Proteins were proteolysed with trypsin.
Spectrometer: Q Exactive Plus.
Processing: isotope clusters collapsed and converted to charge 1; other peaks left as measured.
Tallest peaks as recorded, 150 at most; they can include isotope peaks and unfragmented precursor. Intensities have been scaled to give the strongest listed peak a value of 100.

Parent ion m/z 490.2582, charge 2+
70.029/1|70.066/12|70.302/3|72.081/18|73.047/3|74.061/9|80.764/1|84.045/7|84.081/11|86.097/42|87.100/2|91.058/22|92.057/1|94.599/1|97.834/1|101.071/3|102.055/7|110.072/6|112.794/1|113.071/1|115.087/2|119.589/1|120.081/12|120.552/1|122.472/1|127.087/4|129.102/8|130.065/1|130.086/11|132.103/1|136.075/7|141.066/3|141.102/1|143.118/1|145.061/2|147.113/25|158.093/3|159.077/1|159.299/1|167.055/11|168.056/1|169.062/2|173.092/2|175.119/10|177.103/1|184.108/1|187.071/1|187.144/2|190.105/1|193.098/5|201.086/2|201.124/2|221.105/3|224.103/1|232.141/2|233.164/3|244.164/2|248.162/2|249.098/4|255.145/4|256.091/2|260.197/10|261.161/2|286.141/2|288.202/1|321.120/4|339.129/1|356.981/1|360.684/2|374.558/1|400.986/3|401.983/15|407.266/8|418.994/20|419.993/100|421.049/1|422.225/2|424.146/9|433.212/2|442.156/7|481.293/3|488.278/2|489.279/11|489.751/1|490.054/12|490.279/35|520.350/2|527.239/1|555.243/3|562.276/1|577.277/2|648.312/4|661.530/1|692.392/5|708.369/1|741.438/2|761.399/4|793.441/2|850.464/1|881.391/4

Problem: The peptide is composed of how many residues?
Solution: Length: 8 residues.

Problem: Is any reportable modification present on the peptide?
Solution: Yes. Reportable: carbamidomethylation on D4.

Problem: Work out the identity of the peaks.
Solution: imm. L/I (86.097), y1+ (147.113), imm. F (120.081), imm. K-NH3 (84.081), y1-NH3+ (130.086), y2+ (260.197), imm. T (74.061), y1-H2O+ (129.102), y3+ (407.266), a1+ (102.055), b4-H2O+ (442.156), imm. E-H2O (84.045), y5+ (692.392), b5-H2O+ (555.243), y4+ (520.350), b2-H2O+ (169.062), imm. L/I 13C (87.100), y6+ (793.441), a2+ (159.077), y7+ (850.464), b2+ (187.071)

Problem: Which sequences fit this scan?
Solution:
1. EGTD[Carbamidomethyl]LFLK | 90%

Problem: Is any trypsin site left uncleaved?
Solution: No site was missed.

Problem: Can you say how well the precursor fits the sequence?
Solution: The error is -0.4 ppm, given a calculated m/z of 490.2584.

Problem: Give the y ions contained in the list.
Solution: y1, y2, y3, y4, y5, y6 and y7.